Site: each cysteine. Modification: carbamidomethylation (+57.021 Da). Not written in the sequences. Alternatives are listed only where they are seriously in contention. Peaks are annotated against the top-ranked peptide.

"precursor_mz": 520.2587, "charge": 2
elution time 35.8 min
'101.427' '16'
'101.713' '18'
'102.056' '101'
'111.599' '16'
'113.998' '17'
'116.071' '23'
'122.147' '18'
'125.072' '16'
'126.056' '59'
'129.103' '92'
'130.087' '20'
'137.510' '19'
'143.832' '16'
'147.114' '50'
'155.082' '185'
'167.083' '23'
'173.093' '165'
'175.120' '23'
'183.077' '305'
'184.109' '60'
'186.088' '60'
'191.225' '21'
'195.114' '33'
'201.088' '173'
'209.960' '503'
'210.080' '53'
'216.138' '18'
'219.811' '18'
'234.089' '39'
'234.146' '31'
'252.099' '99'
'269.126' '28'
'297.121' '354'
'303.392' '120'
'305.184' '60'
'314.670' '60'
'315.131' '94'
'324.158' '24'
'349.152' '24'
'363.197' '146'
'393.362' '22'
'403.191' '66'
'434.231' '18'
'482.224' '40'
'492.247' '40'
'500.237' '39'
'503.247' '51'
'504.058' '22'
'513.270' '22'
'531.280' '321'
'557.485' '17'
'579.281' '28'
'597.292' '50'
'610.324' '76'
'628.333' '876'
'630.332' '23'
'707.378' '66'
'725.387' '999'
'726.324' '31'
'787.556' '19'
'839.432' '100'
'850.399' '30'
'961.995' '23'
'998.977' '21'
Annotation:
y1+ +K	147.114
y2+ +S	234.146
y3+ +A	305.184
y4+ +E	434.231
y5+ +P	531.280
y6+ +P	628.333
y6++	314.670
y7+ +P	725.387
y7++	363.197
y8+ +N	839.432
b2+ +EA	201.088
b3+ +N	315.131
y1-H2O+	129.103
y1-NH3+	130.087
y2-H2O+	216.138
y5-H2O+	513.270
y6-H2O+	610.324
y7-H2O+	707.378
b2-H2O+	183.077
b3-H2O+	297.121
a1+	102.056
a2+	173.093
int AN	186.088
int PP	195.114
int PPE	324.158
int PPEAS	482.224
int PPPEA	492.247
int PPPEAS	579.281
Hits:
1. EANPPPEASK (0.99)
Elemental formula: C44H70N12O17 | Theoretical neutral mass: 1038.4982 Da | Bonds covered: 8 of 9 | Source protein: Probable cytochrome P450 12c1, mitochondrial (Cyp12c1, Q9VVR9) | Position in protein: 222-231 | Species: Drosophila melanogaster | Precursor neutral mass: 1038.503 Da | Residues the ladder does not order: E1-A2

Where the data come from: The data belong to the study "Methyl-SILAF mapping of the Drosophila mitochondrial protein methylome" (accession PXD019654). The analysed material came from Drosophila melanogaster. Digested with trypsin. The fragments were produced by HCD.